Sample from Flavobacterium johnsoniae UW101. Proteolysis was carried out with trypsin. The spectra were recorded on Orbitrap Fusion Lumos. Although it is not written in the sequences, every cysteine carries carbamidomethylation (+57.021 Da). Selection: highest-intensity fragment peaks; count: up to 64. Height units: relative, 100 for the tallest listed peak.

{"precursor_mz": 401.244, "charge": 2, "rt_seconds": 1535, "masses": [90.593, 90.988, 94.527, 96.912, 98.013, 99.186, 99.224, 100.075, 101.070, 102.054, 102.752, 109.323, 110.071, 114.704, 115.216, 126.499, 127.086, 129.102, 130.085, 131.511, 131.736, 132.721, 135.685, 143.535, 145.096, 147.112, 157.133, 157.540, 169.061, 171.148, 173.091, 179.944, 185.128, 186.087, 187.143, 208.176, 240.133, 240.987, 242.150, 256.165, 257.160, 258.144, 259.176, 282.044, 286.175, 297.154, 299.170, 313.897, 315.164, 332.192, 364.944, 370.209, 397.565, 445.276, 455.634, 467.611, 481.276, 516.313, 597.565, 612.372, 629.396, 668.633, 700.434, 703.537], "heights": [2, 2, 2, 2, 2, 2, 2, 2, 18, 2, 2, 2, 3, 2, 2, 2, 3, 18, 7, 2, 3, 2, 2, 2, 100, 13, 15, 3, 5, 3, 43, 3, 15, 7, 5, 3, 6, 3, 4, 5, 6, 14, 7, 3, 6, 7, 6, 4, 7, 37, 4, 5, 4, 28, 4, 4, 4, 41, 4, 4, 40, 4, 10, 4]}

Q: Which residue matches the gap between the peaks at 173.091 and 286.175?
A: The residue mass of leucine or isoleucine (L/I) is 113.084, which matches the gap of 113.084.

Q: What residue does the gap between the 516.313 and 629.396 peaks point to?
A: The interval measures 113.083 and matches leucine or isoleucine (L/I), residue mass 113.084.

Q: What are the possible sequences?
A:
1) TALALGQK | 99%

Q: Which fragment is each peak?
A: 147.112 is y1, 332.192 is y3, 445.276 is y4, 516.313 is y5, 629.396 is y6, 700.434 is y7, 173.091 is b2, 286.175 is b3, 129.102 is y1-18, 130.085 is y1-17, 257.160 is y2-18, 258.144 is y2-17, 315.164 is y3-17, 612.372 is y6-17, 145.096 is a2, 157.133 is internal AL-28, 185.128 is internal AL, 186.087 is internal GQ, 242.150 is internal ALG, 256.165 is internal ALA, 299.170 is internal LGQ, 370.209 is internal ALGQ, 101.070 is imm(Q)

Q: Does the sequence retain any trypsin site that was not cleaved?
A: No, none.

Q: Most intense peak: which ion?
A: Ion: a2. m/z: 145.096. Corresponds to the first 2 residues (TA), charge 1+, minus CO.

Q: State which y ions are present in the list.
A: y1, y3, y4, y5, y6 and y7.

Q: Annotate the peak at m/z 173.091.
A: m/z 173.091 represents b2, namely the first 2 residues (TA), charge 1+.